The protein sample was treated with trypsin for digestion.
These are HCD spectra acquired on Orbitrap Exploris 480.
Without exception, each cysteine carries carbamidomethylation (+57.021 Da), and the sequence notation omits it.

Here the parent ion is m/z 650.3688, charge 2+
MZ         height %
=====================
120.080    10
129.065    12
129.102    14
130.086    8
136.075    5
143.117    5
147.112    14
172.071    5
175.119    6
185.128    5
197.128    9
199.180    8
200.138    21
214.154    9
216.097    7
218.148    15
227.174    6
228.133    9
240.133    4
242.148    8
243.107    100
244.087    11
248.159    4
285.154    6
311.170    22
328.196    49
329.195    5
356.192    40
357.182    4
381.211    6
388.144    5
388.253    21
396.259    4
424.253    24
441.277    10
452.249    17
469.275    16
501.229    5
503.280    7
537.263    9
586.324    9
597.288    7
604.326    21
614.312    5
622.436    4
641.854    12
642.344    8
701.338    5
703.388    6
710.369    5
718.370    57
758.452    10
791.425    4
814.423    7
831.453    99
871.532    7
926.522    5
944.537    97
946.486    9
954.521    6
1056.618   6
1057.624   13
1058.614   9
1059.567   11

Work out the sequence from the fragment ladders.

The precursor sits at m/z 650.3688 with charge 2+, so the neutral mass is 1298.723 Da.

We read the y series from the C-terminus, starting from water plus a proton (19.018):
y1 147.112: +128.094 = K
y2 218.148: +71.036 = A
y4 388.253: +170.105 = a gap that could be A + V, or G + L/I
y5 503.280: +115.027 = D
y6 604.326: +101.046 = T
y7 718.370: +114.044 = N
y8 831.453: +113.083 = L/I
y9 944.537: +113.084 = L/I
y10 1057.624: +113.087 = L/I
The whole peptide (MH+) lies 242.11 above the last y ion, matching a gap that could be N + Q

b ladder from the N-terminus, baseline proton = 1.007:
b? 129.065: +128.058 = a gap that could be Q, or A + G
b? 243.107: +114.042 = N
b? 356.192: +113.085 = L/I
b? 469.275: +113.083 = L/I

From these steps alone: {128.058}NLLLNTD{170.105}AK. Any L could be I.

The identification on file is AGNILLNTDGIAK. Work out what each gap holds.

Gap 128.058 -> AG (128.059)
Gap 170.105 -> GI (170.106)
Total: 1298.719 Da calculated, 1298.723 Da from the precursor.

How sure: almost certain, 99%
Assignments:
mz,ion
147.112,y1
218.148,y2
388.253,y4
503.280,y5
604.326,y6
718.370,y7
831.453,y8
944.537,y9
1057.624,y10
129.065,b2
243.107,b3
356.192,b4
469.275,b5
129.102,y1-H2O
130.086,y1-NH3
200.138,y2-H2O
701.338,y7-NH3
814.423,y8-NH3
926.522,y9-H2O
452.249,b5-NH3
328.196,a4
441.277,a5
641.854,p-NH3 2+
172.071,int(GN)
185.128,int(IA)
199.180,int(IL-CO)
216.097,int(NT)
227.174,int(IL)
228.133,int(NI)
242.148,int(GIA)
285.154,int(GNI)
388.144,int(NTDG)